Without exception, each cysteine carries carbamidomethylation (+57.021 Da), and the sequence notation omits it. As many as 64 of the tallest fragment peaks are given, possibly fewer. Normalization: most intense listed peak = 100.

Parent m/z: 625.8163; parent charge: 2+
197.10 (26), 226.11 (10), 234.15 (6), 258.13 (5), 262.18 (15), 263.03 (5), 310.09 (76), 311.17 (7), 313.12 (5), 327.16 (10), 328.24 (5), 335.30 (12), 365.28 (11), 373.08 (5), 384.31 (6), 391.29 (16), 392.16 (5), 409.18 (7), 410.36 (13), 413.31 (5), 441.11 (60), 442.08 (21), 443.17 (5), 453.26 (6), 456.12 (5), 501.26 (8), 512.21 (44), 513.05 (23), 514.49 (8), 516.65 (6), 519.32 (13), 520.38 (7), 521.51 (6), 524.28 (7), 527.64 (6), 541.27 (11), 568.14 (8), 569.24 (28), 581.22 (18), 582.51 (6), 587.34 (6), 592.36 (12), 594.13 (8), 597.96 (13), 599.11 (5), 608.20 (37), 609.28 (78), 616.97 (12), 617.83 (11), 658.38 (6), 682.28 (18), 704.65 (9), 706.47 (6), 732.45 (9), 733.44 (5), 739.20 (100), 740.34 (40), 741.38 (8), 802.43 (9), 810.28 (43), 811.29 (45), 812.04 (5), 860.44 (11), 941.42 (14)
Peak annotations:
y(2) +SR 262.18
y(3) +E 391.29
y(4) +Q 519.32
y(5) +Y 682.28
y(6) +G 739.20
y(7) +A 810.28
y(8) +M 941.42
b(2) +[Delta:H(2)C(2)]-LG 197.10
b(3) +L 310.09
b(4) +M 441.11
b(5) +A 512.21
b(6) +G 569.24
b(7) +Y 732.45
b(8) +Q 860.44
y(3)-H2O 373.08
y(4)-H2O 501.26
a(4) 413.31
a(6) 541.27
parent-H2O^2+ 616.97
y(3) M+1 392.16
b(4) M+1 442.08
b(7) M+1 733.44
y(6) M+1 740.34
Best candidate: [Delta:H(2)C(2)]-LGLMAGYQESR [90%]
Monoisotopic mass: 1249.6125 Da
Explained intensity: 56%
Source protein: Protease 7 (ompT, P58603)
Position in protein: 148-158
Stretches of unproven order: L1-G2, S10-R11

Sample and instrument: This sample is of Escherichia coli origin. The study compares the proteome of Escherichia coli in exponential growth in LB with cells that were suddenly shifted to carbon-free M9 salts for 4 hours. Each condition has two biological replicates, analysed label-free. Experimental condition: material: cells. Digestion protease: trypsin. For these measurements the instrument was LTQ Orbitrap Elite and fragmentation was done by CID. MS2 resolution: low (0.5 m/z tolerance).